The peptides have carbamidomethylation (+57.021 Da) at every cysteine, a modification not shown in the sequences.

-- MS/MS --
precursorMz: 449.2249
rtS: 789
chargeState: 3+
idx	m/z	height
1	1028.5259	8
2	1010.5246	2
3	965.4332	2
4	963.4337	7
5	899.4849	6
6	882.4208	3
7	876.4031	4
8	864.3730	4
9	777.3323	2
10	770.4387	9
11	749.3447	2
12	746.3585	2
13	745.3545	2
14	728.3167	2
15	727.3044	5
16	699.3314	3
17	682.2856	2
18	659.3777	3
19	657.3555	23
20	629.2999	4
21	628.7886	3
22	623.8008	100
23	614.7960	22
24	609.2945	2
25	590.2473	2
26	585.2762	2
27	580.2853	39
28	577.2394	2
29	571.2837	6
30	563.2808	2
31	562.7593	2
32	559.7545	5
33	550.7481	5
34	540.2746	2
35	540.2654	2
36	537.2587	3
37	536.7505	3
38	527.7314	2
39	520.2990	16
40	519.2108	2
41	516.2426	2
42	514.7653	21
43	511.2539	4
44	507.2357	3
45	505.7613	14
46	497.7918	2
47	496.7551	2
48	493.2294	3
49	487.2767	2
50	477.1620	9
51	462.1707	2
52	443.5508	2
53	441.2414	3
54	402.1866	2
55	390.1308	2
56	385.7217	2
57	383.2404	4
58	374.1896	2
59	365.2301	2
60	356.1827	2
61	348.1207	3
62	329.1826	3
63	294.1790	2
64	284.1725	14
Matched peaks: 284.1725 is y(2); 383.2404 is y(3); 520.2990 is y(4); 657.3555 is y(5); 329.1826 is y(5)(2+); 770.4387 is y(6); 385.7217 is y(6)(2+); 899.4849 is y(7); 1028.5259 is y(8); 514.7653 is y(8)(2+); 580.2853 is y(9)(2+); 623.8008 is y(10)(2+); 963.4337 is b(8); 365.2301 is y(3)-H2O; 441.2414 is y(7)-H2O(2+); 1010.5246 is y(8)-H2O; 505.7613 is y(8)-H2O(2+); 571.2837 is y(9)-H2O(2+); 614.7960 is y(10)-H2O(2+); 443.5508 is parent-NH3(3+); 348.1207 is internal SME; 390.1308 is internal MEE; 477.1620 is internal SMEE; 487.2767 is internal IHHV; 511.2539 is internal HHVH
Possible peptides:
1) VSMEEIHHVHK | high
Formula: C58H92N18O17S; Bonds covered: 9 of 10; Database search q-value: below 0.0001; Stretches of unproven order: H10-K11

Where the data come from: Sampled organism(s): Flavobacterium sp. F52. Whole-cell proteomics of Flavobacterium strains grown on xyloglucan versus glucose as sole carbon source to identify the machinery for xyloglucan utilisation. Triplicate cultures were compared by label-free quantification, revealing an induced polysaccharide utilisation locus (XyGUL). Sample details: strain: DSM2064 (UW101); material: whole cells; medium: minimal A medium with glucose. Protease used: trypsin. Instrument used: Orbitrap Fusion.